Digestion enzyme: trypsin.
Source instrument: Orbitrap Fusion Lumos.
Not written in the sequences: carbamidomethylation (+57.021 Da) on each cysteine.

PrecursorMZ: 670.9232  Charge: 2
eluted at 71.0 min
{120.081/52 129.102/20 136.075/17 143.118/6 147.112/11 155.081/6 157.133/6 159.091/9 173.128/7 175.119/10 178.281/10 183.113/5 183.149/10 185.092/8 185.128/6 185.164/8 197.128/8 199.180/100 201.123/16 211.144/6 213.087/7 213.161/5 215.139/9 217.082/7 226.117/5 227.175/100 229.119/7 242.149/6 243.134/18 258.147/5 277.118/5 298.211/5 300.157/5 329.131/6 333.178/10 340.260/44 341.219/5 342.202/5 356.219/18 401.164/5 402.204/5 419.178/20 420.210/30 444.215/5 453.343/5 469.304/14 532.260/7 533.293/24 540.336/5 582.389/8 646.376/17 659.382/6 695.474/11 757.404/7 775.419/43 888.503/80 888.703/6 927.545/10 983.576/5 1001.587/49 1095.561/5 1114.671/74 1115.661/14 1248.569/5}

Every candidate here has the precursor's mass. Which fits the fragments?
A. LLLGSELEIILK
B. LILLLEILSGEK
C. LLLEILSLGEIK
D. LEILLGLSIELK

The answer is B. Count of matched b and y ions: 5 for A, 13 for B, 9 for C and 5 for D.

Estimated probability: 0.99
Marked peaks:
227.175: b2
199.180: a2
888.503: y8
1114.671: y10
1001.587: y9
340.260: b3
775.419: y7
420.210: y4
533.293: y5
129.102: y1-H2O
243.134: internal LE
356.219: internal LLE
646.376: y6
201.123: internal LS
469.304: internal LLLE
147.112: y1
695.474: b6
333.178: y3
215.139: internal LE-CO
757.404: y7-H2O
173.128: internal LS-CO
453.343: b4
258.147: y2-H2O
983.576: y9-H2O
183.113: internal LS-H2O